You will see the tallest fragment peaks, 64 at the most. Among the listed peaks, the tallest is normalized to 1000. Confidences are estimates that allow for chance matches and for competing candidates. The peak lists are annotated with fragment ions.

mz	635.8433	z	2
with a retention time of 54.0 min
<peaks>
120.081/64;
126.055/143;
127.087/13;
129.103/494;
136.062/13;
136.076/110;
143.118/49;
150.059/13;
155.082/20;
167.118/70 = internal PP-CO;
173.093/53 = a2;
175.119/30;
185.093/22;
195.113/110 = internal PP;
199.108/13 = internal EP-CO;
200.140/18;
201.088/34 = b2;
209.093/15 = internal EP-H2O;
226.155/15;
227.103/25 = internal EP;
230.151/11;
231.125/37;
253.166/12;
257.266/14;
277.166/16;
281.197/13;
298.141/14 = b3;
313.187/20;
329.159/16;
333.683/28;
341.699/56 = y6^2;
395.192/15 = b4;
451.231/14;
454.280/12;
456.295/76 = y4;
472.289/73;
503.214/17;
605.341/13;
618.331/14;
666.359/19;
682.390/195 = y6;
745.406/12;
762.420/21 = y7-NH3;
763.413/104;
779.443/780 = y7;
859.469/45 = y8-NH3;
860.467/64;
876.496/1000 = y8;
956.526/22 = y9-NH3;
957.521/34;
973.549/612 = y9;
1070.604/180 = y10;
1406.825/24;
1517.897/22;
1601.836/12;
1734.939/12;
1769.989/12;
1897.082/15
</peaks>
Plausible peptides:
1. AEPPPPPEPARI (confident, 99%)
Modified residues: none
Elemental formula: C58H91N15O17
Calculated mass: 1269.6717 Da
Error: +0.2 ppm
Share of listed intensity explained: 67%
Backbone bonds with an ion: 6 of 11
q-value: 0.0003
Protein's organism: Homo sapiens
Precursor neutral mass: 1269.672 Da

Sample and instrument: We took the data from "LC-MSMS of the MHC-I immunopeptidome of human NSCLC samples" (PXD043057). Organism(s): Homo sapiens. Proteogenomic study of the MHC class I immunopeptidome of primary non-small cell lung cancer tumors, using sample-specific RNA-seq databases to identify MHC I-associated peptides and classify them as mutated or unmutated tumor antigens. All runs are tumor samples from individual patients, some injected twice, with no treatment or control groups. Digestion enzyme: none used. Note that the instrument was orbitrap.